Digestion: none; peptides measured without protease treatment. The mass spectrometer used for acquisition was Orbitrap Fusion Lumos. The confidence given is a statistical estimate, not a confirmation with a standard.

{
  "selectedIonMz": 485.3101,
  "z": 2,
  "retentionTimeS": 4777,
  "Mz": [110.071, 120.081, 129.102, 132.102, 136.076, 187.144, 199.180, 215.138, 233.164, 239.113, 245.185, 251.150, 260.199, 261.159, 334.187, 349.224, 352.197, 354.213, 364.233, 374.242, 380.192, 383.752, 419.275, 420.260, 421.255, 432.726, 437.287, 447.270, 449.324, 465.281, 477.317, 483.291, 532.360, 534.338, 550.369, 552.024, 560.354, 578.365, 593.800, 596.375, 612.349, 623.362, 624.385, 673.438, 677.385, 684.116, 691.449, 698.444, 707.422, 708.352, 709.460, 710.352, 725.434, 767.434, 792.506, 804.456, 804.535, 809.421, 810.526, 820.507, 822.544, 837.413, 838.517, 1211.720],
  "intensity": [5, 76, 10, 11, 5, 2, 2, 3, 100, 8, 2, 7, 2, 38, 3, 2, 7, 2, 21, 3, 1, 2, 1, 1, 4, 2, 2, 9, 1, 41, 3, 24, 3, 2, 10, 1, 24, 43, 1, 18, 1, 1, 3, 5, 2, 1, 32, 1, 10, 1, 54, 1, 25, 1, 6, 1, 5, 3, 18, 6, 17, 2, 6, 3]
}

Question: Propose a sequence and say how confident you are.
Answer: FLLLHTLL
Reliability: 99%
Competing matches: none

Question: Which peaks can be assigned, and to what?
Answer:
| m/z | ion |
|---|---|
| 110.071 | immonium H |
| 120.081 | immonium F |
| 132.102 | y(1) |
| 187.144 | int(TL-CO) |
| 215.138 | int(TL) |
| 233.164 | a(2) |
| 239.113 | int(HT) |
| 245.185 | y(2) |
| 251.150 | int(LH) |
| 261.159 | b(2) |
| 334.187 | int(LHT-H2O) |
| 352.197 | int(LHT) |
| 354.213 | b(6)-H2O²⁺ |
| 364.233 | int(LLH) |
| 374.242 | b(3) |
| 465.281 | y(4)-H2O |
| 477.317 | int(LLLH) |
| 483.291 | y(4) |
| 578.365 | y(5)-H2O |
| 596.375 | y(5) |
| 624.385 | b(5) |
| 691.449 | y(6)-H2O |
| 707.422 | b(6)-H2O |
| 709.460 | y(6) |
| 725.434 | b(6) |
| 804.535 | y(7)-H2O |
| 810.526 | a(7) |
| 820.507 | b(7)-H2O |
| 822.544 | y(7) |
| 838.517 | b(7) |

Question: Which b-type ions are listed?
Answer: b2, b3, b5, b6 and b7.